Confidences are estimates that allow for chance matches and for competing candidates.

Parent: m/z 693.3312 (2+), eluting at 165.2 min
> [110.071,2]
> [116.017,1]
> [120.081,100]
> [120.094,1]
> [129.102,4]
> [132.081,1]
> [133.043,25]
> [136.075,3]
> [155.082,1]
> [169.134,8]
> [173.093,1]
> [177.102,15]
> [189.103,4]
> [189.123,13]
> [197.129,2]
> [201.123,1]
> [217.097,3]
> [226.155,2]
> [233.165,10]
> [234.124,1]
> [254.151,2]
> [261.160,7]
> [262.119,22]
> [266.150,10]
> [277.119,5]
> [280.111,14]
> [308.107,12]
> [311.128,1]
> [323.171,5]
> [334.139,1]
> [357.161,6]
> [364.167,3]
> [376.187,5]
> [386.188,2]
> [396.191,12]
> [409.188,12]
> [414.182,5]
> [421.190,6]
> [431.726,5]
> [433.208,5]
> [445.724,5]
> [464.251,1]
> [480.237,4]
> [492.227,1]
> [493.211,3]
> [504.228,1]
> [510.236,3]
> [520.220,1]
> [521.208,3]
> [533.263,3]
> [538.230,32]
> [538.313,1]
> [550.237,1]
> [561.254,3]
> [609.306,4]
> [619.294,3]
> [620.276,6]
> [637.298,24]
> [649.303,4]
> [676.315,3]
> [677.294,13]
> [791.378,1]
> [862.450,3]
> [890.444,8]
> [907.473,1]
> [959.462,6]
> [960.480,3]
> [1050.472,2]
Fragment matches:
120.081,Imm-F
133.043,Imm-C(cam)
155.082,internal-GP
169.134,internal-PV-CO
177.102,a1
189.123,y2
197.129,internal-PV
233.165,internal-FL-CO
234.124,a2
254.151,internal-VGP
261.160,internal-FL
262.119,b2
277.119,internal-FE
280.111,internal-C(+57.02)F-CO
308.107,internal-C(+57.02)F
334.139,internal-GFE
357.161,internal-PVC(+57.02)
376.187,internal-FEV
409.188,b3
414.182,internal-GPVC(+57.02)
421.190,internal-C(+57.02)FL
433.208,internal-GFEV
504.228,internal-PVC(+57.02)F
510.236,a4
520.220,b4-H2O
538.230,b4
609.306,a5
619.294,b5-H2O
637.298,b5
676.315,b6-H2O
791.378,b7
862.450,a8
890.444,b8
959.462,y9-H2O
1050.472,b9
First choice: (+57.02)-FGFEVGPVC(+57.02)FLG
Assignment confidence: 60%
Other candidates: something else, 40%

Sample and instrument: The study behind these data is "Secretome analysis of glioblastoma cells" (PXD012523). Sample from Homo sapiens. Sample conditions: strain: LN308 glioblastoma cell line; material: conditioned medium (secretome); medium: serum-free DMEM; extract: ethanol-precipitated proteins, tryptic digest. Cleavage enzyme: trypsin. Instrument: Q Exactive, HCD.